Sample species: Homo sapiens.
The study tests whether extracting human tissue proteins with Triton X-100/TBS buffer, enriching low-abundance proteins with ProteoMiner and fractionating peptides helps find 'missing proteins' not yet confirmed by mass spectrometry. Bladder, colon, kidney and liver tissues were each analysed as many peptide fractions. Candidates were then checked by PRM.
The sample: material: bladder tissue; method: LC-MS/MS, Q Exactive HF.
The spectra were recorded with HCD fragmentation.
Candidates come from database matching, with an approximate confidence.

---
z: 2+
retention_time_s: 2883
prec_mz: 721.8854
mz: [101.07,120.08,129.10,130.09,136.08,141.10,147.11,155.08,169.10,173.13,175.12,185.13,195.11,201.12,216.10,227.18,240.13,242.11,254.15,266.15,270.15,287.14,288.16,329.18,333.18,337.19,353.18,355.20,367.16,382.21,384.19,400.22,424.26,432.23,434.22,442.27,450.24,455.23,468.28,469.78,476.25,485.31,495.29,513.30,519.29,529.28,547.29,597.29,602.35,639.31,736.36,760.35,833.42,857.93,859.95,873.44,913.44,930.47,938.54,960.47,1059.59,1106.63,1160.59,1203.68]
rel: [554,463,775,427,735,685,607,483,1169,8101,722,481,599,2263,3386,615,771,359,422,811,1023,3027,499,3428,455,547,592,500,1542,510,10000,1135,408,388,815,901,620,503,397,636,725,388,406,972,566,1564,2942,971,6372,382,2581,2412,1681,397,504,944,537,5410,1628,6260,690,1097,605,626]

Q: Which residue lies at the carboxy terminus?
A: It is asparagine (N).

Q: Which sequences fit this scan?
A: SQLLAPPPPSAPPGN
Est. probability: 99%

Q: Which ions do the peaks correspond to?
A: 287.14 [y3] | 384.19 [y4] | 455.23 [y5] | 639.31 [y7] | 736.36 [y8] | 833.42 [y9] | 930.47 [y10] | 216.10 [b2] | 329.18 [b3] | 442.27 [b4] | 513.30 [b5] | 1059.59 [b11] | 367.16 [y4-NH3] | 913.44 [y10-NH3] | 424.26 [b4-H2O] | 495.29 [b5-H2O] | 485.31 [a5] | 266.15 [int APP] | 353.18 [int PPSA] | 450.24 [int PPPSA] | 476.25 [int PPPPS] | 547.29 [int PPPPSA] | 101.07 [imm Q]

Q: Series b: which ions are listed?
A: b2, b3, b4, b5 and b11.

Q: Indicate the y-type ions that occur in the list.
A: y3, y4, y5, y7, y8, y9 and y10.